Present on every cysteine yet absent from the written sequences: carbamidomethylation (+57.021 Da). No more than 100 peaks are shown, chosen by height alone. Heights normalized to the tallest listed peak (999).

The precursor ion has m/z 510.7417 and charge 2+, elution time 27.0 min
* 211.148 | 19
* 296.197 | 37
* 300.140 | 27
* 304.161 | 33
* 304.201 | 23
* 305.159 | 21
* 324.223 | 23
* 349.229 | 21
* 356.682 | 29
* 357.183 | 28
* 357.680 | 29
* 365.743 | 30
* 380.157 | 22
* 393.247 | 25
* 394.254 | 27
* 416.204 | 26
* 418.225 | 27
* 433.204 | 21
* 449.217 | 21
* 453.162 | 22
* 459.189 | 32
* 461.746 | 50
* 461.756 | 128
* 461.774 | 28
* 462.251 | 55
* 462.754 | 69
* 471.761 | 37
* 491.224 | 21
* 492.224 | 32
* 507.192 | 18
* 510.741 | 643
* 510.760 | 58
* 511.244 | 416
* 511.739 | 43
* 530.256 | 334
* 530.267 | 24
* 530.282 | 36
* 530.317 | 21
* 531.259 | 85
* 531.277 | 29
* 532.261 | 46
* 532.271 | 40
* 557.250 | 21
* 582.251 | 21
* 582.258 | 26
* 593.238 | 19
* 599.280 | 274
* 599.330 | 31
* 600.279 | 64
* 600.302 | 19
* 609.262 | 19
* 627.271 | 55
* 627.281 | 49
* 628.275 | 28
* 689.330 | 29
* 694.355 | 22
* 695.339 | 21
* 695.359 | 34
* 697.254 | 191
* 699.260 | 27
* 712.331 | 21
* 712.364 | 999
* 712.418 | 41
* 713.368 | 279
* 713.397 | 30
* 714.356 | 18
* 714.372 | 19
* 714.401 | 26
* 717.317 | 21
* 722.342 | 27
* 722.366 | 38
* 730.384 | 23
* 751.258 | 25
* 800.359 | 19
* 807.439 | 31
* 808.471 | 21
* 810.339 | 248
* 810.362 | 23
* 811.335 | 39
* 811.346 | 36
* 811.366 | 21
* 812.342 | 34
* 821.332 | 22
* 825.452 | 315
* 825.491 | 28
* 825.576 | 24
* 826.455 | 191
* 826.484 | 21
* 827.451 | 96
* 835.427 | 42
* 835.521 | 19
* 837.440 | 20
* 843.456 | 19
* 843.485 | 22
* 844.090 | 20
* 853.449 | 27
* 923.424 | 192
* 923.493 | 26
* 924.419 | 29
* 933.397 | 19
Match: PLLS(+79.97)PEER (near certain)
Formula: C41H70N11O17P | Theoretical neutral mass: 1019.4689 Da | Precursor mass error: -0.0 ppm | Intensity explained: 66% | Bond coverage: 6 of 7 | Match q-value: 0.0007 | Protein's organism: Homo sapiens | Observed mass: 1019.469 Da | Residues the ladder does not order: E7-R8
Matched peaks: [(304.161, "y2"), (433.204, "y3"), (530.256, "y4"), (697.254, "y5"), (810.339, "y6"), (923.424, "y7"), (491.224, "b4"), (717.317, "b6"), (599.280, "y5-H3PO4"), (300.140, "y5-H3PO4++"), (712.364, "y6-H3PO4"), (356.682, "y6-H3PO4++"), (825.452, "y7-H3PO4"), (393.247, "b4-H3PO4"), (689.330, "a6"), (461.756, "p-H3PO4++"), (510.741, "p++"), (511.244, "p++ isotope"), (600.279, "y5-H3PO4 isotope"), (713.368, "y6-H3PO4 isotope"), (714.372, "y6-H3PO4 2nd isotope"), (811.346, "y6 isotope"), (826.455, "y7-H3PO4 isotope")]

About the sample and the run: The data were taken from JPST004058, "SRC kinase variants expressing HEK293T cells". Sample source (organism): Homo sapiens. Recorded for this sample: strain: HEK293T; material: cell lysate; extract: TiO2 phosphopeptide enrichment. The proteins were cleaved with trypsin.